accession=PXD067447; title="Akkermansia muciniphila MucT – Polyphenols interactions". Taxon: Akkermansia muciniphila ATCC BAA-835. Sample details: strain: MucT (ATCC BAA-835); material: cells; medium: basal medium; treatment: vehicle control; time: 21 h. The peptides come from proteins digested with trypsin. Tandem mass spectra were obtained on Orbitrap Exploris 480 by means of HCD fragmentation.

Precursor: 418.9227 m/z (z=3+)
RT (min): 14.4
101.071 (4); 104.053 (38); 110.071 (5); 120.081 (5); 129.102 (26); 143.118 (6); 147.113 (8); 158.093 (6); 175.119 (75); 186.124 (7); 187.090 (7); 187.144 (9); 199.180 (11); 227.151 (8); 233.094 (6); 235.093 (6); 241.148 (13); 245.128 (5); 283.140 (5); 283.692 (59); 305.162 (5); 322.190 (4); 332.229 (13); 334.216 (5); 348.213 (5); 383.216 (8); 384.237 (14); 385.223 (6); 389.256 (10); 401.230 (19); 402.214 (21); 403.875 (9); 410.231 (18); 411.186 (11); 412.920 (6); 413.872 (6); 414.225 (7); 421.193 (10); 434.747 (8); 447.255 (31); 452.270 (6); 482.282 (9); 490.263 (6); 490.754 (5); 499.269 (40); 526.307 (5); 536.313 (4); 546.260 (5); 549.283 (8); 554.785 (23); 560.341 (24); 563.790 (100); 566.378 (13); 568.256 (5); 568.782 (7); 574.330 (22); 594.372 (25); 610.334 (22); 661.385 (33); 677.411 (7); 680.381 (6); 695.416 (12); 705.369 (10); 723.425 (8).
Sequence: GIRGPITLDGKK (confidence 99%)
Mods: none
Mass error: +0.6 ppm
Share of listed intensity explained: 26%
Bonds covered: 7 of 11
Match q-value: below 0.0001
Source protein: Beta-galactosidase (Amuc_1686, B2UM60)
Location: 488-499
Species: Akkermansia muciniphila
Annotated peaks:
m/z 147.11: y1
m/z 332.23: y3
m/z 447.26: y4
m/z 560.34: y5
m/z 661.39: y6
m/z 384.24: b4
m/z 241.15: b5++
m/z 594.37: b6
m/z 695.42: b7
m/z 348.21: b7++
m/z 129.10: y1-H2O
m/z 322.19: y6-H2O++
m/z 677.41: b7-H2O
m/z 143.12: a2
m/z 566.38: a6
m/z 412.92: precursor-H2O+++